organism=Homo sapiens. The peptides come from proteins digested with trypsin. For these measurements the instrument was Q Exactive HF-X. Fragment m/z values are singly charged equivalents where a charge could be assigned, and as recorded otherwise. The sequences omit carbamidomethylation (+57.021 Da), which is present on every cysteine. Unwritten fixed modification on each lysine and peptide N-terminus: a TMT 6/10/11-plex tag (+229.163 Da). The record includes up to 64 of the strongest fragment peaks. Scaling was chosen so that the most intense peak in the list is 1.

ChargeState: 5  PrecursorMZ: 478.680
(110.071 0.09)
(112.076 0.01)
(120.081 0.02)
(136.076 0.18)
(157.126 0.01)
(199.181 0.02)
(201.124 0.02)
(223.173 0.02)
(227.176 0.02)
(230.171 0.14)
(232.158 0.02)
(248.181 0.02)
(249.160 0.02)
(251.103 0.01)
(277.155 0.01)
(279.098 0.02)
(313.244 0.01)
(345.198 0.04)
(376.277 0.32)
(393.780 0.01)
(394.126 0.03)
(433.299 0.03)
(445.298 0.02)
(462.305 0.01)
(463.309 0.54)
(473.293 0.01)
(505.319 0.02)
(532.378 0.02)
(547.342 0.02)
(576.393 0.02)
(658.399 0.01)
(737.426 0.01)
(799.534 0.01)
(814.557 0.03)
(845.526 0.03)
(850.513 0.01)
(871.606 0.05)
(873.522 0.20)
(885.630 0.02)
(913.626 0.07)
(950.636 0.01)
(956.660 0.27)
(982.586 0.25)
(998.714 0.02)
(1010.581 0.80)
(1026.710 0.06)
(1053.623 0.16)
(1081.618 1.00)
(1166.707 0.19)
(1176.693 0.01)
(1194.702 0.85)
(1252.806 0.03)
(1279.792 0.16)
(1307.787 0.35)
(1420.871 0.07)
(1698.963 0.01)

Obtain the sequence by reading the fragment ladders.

The uncharged mass of the precursor at m/z 478.680 (5+) is 2388.364 Da.

Take water plus a proton (19.018) as the start and read the y series from the C-terminus:
y1 376.277: +357.259 = K(+229.16)
y2 463.309: +87.032 = S
y3 576.393: +113.084 = L/I
From the last y ion to the intact peptide (MH+): 1812.98 = a gap of unknown composition

b ladder, starting at 1.007 for a proton, read from the N-terminus:
b1 345.198: +344.191 = D with the terminal +229.16
b(n) 873.522: +528.324 = a gap of unknown composition
b(n) 1010.581: +137.059 = H
b(n) 1081.618: +71.037 = A
b(n) 1194.702: +113.084 = L/I
b(n) 1307.787: +113.085 = L/I
b(n) 1420.871: +113.084 = L/I
b(n) 1698.963: +278.092 = a mass that would fit D + Y, or F + M, or M + M(+15.99)

Across the two ladders, b 1698.963 to the complement of y 576.393: 115.02 = D

Together the steps give D<528.324>HALLL<278.092>DLSK, with each open stretch written as its mass. I and L are not distinguished.

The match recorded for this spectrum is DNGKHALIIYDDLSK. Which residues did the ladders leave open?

528.324 Da is NGK(+229.16), whose residues add up to 528.322.
278.092 Da is YD, whose residues add up to 278.090.
Total: 2388.362 Da calculated, 2388.364 Da from the precursor.

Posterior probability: 99%
Fragment annotation: y1 376.277, y2 463.309, y2²⁺ 232.158, y3 576.393, b1 345.198, b4 873.522, b5 1010.581, b6 1081.618, b7 1194.702, b8 1307.787, b9 1420.871, b11 1698.963, y2-H2O 445.298, b7-H2O 1176.693, a4 845.526, a5 982.586, a6 1053.623, a7 1166.707, a8 1279.792, internal LI-CO 199.181, internal LS 201.124, internal LI 227.176, internal IY-CO 249.160, internal YD-CO 251.103, internal IY 277.155, internal YD 279.098, internal YDD 394.126, imm H 110.071, imm Y 136.076, tag ion 230.171